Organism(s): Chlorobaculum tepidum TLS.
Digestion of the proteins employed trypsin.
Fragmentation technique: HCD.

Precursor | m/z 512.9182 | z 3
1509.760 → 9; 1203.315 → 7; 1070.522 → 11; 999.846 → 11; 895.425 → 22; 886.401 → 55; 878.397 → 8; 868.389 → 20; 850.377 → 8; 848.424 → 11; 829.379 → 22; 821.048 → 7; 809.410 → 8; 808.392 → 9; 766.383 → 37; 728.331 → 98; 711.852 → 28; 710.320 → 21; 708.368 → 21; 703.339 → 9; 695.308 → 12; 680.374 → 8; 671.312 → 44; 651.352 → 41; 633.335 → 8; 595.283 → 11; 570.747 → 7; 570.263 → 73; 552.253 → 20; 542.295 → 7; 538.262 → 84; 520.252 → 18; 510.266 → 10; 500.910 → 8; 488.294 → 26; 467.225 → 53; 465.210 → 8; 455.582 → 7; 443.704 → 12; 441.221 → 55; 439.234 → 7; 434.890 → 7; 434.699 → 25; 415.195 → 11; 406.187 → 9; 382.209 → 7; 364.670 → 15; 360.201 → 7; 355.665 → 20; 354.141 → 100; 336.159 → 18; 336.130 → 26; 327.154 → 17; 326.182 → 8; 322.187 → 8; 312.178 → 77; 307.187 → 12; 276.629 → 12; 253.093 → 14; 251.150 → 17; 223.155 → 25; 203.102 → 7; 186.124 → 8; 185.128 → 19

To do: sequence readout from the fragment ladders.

With m/z 512.9182 and charge 3+, the precursor has a neutral mass of 1535.733 Da.

Reading from the C-terminal end, the y series starts at water plus a proton (19.018):
y2 312.178: +293.160 = possibly H + R (order not shown)
y3 441.221: +129.043 = E
y4 570.263: +129.042 = E
y5 671.312: +101.049 = T
y6 728.331: +57.019 = G
y7 829.379: +101.048 = T
y8 886.401: +57.022 = G
y10 1070.522: +184.121 = possibly A + L/I (order not shown)
Remainder from the last y ion to MH+: 466.22 = unidentified residues

Reading from the N-terminal end, the b series starts at a proton (1.007):
b? 354.141: +353.134 = unidentified residues
b? 467.225: +113.084 = L/I
b? 538.262: +71.037 = A
b? 651.352: +113.090 = L/I
b? 708.368: +57.016 = G
b? 809.410: +101.042 = T

From these steps alone: (353.134 Da)LALGTGTEE(293.160 Da). Mass does not tell L from I, so L stands for either.

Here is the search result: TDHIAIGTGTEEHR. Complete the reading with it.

TDH weighs 353.134, for the gap of 353.134.
HR weighs 293.160, for the gap of 293.160.
Its calculated mass is 1535.733 Da, and the precursor gives 1535.733.

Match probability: 99%
Assigned peaks: IA internal = 185.128, HI-CO internal = 223.155, HI internal = 251.150, DH internal = 253.093, y4-H2O^2 = 276.629, y2 = 312.178, HIA internal = 322.187, y5-H2O^2 = 327.154, b3-H2O = 336.130, y5^2 = 336.159, b3 = 354.141, y6-H2O^2 = 355.665, y6^2 = 364.670, y7-H2O^2 = 406.187, y7^2 = 415.195, y8-H2O^2 = 434.699, y3 = 441.221, y8^2 = 443.704, b4 = 467.225, a5 = 510.266, b5-H2O = 520.252, b5 = 538.262, y4-H2O = 552.253, y4 = 570.263, b6-H2O = 633.335, b6 = 651.352, y5 = 671.312, a7 = 680.374, b7 = 708.368, y6-H2O = 710.320, y6 = 728.331, b8 = 809.410, y7 = 829.379, b9-H2O = 848.424, y8-H2O = 868.389, y8 = 886.401, y10 = 1070.522
Probably mixed in: IGKDQVEDYANRK, 3+, precursor 512.60. Ions: y4 = 488.294, b5 = 542.295, y6 = 766.383, y7 = 895.425